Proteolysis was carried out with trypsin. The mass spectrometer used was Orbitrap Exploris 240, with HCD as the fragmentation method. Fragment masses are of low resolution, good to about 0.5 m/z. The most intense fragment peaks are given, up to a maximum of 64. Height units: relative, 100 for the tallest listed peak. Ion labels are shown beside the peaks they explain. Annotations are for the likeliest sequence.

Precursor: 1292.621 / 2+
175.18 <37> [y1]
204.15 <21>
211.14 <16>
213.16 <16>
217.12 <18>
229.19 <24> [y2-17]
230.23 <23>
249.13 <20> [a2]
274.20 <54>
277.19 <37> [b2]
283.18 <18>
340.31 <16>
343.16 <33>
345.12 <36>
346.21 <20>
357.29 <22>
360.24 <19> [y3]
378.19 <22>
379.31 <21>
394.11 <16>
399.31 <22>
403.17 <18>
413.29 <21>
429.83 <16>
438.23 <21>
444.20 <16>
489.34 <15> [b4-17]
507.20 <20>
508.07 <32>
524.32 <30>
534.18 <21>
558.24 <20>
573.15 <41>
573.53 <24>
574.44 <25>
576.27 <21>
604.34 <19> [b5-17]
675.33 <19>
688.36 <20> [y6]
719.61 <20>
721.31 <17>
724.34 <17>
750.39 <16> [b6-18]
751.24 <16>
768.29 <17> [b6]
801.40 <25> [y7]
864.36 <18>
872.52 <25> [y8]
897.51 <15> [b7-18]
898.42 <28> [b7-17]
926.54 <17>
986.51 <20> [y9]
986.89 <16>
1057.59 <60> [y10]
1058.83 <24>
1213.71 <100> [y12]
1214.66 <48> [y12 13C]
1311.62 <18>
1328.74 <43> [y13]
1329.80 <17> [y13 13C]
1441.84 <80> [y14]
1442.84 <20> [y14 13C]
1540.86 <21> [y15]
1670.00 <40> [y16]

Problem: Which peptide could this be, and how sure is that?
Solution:
1. IYNDDFFEVLDGVANALDNVNAR, 99%